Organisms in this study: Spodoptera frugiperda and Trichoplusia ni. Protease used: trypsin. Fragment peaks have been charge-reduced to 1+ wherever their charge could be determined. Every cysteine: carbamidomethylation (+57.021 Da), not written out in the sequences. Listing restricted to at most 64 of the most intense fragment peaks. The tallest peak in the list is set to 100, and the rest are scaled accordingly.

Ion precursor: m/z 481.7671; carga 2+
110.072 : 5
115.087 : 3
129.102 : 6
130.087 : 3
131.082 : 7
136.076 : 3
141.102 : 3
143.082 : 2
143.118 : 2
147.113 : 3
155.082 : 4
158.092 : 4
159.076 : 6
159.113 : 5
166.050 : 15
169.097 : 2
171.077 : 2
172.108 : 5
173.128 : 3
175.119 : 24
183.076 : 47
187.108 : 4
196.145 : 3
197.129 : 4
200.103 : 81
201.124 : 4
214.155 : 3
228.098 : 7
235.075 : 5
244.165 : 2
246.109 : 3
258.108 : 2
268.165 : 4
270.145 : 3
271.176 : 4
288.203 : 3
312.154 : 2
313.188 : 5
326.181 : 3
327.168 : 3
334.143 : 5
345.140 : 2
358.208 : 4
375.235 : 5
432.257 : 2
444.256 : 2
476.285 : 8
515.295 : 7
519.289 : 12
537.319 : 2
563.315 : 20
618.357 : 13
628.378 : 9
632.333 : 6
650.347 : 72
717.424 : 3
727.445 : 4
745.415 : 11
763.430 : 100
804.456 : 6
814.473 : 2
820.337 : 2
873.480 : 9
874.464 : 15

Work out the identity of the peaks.
y7 at 763.430; b2 at 200.103; y6 at 650.347; b2-NH3 at 183.076; y1 at 175.119; y5 at 563.315; y8-NH3 at 874.464; y7-H2O at 745.415; y8-H2O at 873.480; y4 at 476.285; y6-H2O at 632.333; a2 at 172.108; y3 at 375.235; b3 at 313.188; int. LS at 201.124; y1-NH3 at 158.092; y3-NH3 at 358.208; y2-NH3 at 271.176; int. LS-CO at 173.128; y2 at 288.203

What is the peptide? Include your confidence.
- AQLSSTSLR, probability 99%